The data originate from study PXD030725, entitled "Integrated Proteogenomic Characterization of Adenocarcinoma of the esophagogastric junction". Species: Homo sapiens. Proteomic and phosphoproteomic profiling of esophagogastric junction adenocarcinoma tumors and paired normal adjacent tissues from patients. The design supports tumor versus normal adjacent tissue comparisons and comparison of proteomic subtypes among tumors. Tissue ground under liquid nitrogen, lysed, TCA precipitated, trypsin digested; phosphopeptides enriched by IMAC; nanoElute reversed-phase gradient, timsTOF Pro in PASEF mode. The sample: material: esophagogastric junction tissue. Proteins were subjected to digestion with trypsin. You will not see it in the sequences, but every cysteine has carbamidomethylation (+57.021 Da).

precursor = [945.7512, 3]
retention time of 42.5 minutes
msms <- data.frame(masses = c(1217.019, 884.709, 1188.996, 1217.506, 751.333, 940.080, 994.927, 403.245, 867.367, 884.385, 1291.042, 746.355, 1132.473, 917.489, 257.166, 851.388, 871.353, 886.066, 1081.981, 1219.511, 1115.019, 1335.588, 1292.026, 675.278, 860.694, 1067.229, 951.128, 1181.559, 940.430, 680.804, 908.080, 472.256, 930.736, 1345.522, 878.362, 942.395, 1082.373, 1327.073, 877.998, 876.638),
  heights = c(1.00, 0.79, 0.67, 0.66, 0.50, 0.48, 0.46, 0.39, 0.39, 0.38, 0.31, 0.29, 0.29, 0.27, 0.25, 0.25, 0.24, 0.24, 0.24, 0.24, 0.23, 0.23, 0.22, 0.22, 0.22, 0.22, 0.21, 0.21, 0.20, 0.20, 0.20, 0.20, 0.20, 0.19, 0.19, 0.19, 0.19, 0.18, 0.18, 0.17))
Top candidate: ALAFGNSWQEETRPGCGATEPGDCPK, probability 50%
Annotation: 751.33 y14(2+), 884.39 y24(3+), 940.08 parent-NH3(3+), 994.93 y18(2+), 1081.98 b20(2+), 1217.02 y22(2+)